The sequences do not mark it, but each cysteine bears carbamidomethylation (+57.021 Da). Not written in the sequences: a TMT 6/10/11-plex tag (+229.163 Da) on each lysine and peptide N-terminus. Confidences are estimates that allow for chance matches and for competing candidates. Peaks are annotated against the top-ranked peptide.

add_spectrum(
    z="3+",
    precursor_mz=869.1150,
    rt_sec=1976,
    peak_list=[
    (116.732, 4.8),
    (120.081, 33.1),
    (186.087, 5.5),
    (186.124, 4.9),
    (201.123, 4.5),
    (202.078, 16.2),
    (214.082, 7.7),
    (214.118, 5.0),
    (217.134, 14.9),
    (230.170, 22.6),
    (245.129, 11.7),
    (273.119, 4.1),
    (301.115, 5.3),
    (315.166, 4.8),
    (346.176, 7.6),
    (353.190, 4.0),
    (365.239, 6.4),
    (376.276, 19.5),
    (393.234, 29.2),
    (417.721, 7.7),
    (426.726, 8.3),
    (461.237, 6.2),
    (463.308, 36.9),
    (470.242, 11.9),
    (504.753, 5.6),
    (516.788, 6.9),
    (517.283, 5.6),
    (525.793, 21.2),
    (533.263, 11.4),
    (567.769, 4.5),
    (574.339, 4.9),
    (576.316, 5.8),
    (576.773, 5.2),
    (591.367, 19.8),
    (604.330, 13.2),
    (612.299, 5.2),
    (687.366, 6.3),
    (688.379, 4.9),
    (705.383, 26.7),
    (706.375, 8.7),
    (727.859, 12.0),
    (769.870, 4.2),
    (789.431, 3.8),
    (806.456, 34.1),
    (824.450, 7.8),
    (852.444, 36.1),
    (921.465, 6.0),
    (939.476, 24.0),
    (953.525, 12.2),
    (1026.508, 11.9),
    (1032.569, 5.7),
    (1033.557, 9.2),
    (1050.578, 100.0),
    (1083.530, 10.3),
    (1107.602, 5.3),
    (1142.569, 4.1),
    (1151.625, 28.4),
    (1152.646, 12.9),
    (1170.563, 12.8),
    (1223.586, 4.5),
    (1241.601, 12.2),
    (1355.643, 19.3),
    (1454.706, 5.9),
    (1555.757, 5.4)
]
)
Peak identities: {"imm F": 120.081, "int. AN": 186.087, "int. NV-CO": 186.124, "int. VT": 201.123, "int. NV": 214.118, "int. PF-CO": 217.134, "tag ion": 230.170, "int. PF": 245.129, "int. SAN": 273.119, "int. NVT": 315.166, "int. TPF": 346.176, "a1": 365.239, "y1": 376.276, "b1": 393.234, "y2": 463.308, "y7-H2O 2+": 516.788, "y7-NH3 2+": 517.283, "y7 2+": 525.793, "y3-NH3": 574.339, "y8 2+": 576.316, "y3": 591.367, "b3": 604.330, "b4-H2O": 687.366, "y4-NH3": 688.379, "b4": 705.383, "y5-NH3": 789.431, "y5": 806.456, "a5": 824.450, "b5": 852.444, "b6-H2O": 921.465, "b6": 939.476, "y6": 953.525, "b7": 1026.508, "y7-H2O": 1032.569, "y7-NH3": 1033.557, "y7": 1050.578, "b8": 1083.530, "a9": 1142.569, "y8": 1151.625, "b9": 1170.563, "b10-H2O": 1223.586, "b10": 1241.601, "b11": 1355.643, "b12": 1454.706, "b13": 1555.757}
Possible sequences:
1) YPNTFSSGSANVTPFTNQSK, probability 99%
Formula: C110[13C]8H179N27[15N]2O37 | Precursor mass error: +0.2 ppm | Matched intensity: 82% | Cleavages seen: 17 of 19 | Order not fixed by the main ion series: P2-N3, T16-N17

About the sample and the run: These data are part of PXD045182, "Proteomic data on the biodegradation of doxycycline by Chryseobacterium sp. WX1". Organism(s): Chryseobacterium sp. P567. Experimental condition: strain: WX1; material: cells; time: 24 h; medium: doxycycline degradation medium. Proteins were subjected to digestion with trypsin. Peptides were fragmented with HCD and the spectra were recorded on Orbitrap Exploris 480.